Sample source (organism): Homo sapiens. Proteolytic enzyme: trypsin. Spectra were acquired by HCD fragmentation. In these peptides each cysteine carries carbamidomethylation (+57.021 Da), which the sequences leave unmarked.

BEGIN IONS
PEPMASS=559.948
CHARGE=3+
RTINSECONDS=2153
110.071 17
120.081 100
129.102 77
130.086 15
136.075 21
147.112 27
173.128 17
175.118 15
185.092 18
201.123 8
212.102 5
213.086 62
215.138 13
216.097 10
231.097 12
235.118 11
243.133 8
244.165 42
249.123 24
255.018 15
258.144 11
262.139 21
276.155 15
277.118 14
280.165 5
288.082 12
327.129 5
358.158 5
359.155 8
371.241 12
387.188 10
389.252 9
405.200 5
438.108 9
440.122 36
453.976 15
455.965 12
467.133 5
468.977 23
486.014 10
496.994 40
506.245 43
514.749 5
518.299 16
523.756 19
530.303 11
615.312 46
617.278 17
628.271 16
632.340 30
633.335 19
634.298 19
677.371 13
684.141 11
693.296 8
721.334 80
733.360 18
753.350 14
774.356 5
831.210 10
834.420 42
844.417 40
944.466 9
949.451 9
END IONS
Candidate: KFLENPDLSQTEEK (confidence 99%)
Modified residues: none
Cleavages seen: 11 of 13
Source protein: Ribosome assembly protein METTL17, mitochondrial (METTL17, Q9H7H0)
Species: Homo sapiens
Fragment annotation: imm(F) at 120.081; y1-H2O at 129.102; y1-NH3 at 130.086; y1 at 147.112; internal LS-CO at 173.128; internal PD-CO at 185.092; internal LS at 201.123; internal NP at 212.102; internal PD at 213.086; internal LE-CO at 215.138; internal SQ at 216.097; internal TE at 231.097; internal LE at 243.133; y2-H2O at 258.144; y2 at 276.155; internal NPD at 327.129; internal QTE at 359.155; b3-H2O at 371.241; y3-H2O at 387.188; b3 at 389.252; y3 at 405.200; y4 at 506.245; y9-H2O^2 at 514.749; b4 at 518.299; y9^2 at 523.756; b5-NH3 at 615.312; y5-NH3 at 617.278; b5 at 632.340; y5 at 634.298; y6 at 721.334; y7 at 834.420; b7 at 844.417; y8 at 949.451